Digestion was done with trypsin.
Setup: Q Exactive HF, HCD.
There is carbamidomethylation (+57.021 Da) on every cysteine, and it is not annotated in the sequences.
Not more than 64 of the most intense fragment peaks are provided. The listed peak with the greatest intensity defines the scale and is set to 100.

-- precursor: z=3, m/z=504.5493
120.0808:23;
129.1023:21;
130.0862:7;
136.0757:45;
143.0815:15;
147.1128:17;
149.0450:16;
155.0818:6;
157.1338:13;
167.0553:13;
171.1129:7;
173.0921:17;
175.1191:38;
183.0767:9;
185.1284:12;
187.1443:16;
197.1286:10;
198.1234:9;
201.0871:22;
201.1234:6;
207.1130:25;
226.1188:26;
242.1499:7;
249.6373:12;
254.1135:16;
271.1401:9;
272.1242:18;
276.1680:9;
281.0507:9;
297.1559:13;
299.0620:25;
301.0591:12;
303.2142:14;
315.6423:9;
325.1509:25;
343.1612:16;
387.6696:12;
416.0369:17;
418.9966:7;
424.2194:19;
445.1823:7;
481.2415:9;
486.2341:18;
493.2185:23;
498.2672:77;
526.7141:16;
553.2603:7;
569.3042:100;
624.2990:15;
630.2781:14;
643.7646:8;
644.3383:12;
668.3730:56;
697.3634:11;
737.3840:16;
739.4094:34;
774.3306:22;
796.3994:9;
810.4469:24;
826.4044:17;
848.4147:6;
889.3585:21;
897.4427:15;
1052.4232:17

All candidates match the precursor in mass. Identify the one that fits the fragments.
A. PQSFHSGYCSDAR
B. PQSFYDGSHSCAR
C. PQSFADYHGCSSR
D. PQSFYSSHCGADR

Answer: B
Matching b and y ions: 5 for A, 12 for B, 5 for C and 7 for D.

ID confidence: 99%
Explained peaks:
Imm-F: 120.08
Imm-Y: 136.08
y1: 175.12
a2: 198.12
b2: 226.12
y5++: 315.64
y7++: 387.67
y8++: 445.18
y4: 493.22
y9++: 526.71
y5: 630.28
y11++: 643.76
y7: 774.33
y8: 889.36
y9: 1052.42